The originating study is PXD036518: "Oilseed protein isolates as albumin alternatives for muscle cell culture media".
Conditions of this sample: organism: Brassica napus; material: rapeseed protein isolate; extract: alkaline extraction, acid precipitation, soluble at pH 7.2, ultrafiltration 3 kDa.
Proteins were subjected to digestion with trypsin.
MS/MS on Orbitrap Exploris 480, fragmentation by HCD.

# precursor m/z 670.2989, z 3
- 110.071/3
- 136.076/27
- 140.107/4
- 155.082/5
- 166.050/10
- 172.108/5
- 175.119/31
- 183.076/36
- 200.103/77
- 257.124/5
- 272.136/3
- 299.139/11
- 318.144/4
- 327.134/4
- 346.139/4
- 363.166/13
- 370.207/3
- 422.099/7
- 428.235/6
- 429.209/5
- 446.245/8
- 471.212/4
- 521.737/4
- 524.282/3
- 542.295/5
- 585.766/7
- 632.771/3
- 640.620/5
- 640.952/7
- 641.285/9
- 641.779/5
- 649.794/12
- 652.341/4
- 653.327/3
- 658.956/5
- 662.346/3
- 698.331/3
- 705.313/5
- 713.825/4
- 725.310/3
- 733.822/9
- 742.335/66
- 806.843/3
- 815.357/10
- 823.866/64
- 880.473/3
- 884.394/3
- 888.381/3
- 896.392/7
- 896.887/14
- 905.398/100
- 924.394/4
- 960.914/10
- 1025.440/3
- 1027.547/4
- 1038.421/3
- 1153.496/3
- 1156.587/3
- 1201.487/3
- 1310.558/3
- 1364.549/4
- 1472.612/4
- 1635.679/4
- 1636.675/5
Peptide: AQYYGQQQTGGEHDRDR, confident
Mods: none
Formula: C82H121N29O31
Calculated mass: 2007.8783 Da
Error: -1.7 ppm
Share of listed intensity explained: 83%
Bonds covered: 12 of 16
Precursor neutral mass: 2007.875 Da
Peak labels: 110.071 Imm-H, 136.076 Imm-Y, 172.108 a2+, 175.119 y1+, 183.076 b2-NH3+, 200.103 b2+, 257.124 internal QQ, 272.136 y2-H2O+, 299.139 internal YY-CO, 327.134 internal YY, 346.139 b3-NH3+, 363.166 b3+, 428.235 y3-H2O+, 446.245 y3+, 471.212 y8++, 521.737 y9++, 585.766 y10++, 641.285 y11-NH3++, 649.794 y11++, 698.331 y5+, 705.313 y12-NH3++, 713.825 y12++, 733.822 y13-NH3++, 742.335 y13++, 815.357 y14-NH3++, 823.866 y14++, 884.394 y7+, 896.392 y15-H2O++, 896.887 y15-NH3++, 905.398 y15++, 924.394 y8-NH3+, 960.914 y16-NH3++, 1025.440 y9-NH3+, 1153.496 y10-NH3+